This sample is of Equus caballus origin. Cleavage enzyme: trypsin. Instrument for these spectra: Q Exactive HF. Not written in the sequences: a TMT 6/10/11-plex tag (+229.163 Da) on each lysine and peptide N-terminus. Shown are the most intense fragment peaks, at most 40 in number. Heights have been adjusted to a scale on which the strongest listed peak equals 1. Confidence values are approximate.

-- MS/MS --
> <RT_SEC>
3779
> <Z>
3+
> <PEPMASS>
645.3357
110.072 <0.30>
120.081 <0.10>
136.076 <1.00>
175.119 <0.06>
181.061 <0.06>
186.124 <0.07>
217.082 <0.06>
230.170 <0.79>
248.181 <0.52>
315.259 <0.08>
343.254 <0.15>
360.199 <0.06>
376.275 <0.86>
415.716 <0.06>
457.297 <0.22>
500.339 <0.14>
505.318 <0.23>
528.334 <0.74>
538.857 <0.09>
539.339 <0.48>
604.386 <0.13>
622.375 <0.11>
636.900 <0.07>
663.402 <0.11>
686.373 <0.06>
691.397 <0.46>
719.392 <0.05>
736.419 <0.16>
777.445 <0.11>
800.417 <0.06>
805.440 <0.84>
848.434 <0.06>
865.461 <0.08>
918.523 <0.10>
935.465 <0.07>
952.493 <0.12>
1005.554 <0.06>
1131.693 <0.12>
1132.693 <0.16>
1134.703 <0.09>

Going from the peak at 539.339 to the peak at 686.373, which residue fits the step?
The residue mass of methionine (M) with oxidation is 147.035, which matches the gap of 147.034.

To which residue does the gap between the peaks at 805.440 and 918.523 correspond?
The gap comes to 113.083. The residue that fits is leucine or isoleucine (L/I), residue mass 113.084.

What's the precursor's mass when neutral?
1932.985 Da, from (m/z − 1.00728) × 3.

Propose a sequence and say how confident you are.
LNAYNISENM(+15.99)YK
Chance of being right: 99%
Other contenders: none

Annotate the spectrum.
{"imm. Y": 136.076, "int(SE)": 217.082, "intact tag": 230.170, "a1": 315.259, "b1": 343.254, "y1": 376.275, "b2": 457.297, "a3": 500.339, "b3": 528.334, "y2": 539.339, "y3-CH4SO": 622.375, "a4": 663.402, "y3": 686.373, "b4": 691.397, "y4-CH4SO": 736.419, "a5": 777.445, "y4": 800.417, "b5": 805.440, "y5-CH4SO": 865.461, "b6": 918.523, "y6-CH4SO": 952.493, "b7": 1005.554}

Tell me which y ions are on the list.
y1, y2, y3 and y4.

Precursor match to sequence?
-8.7 ppm, based on a calculated m/z of 645.3413.

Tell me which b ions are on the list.
b1, b2, b3, b4, b5, b6 and b7.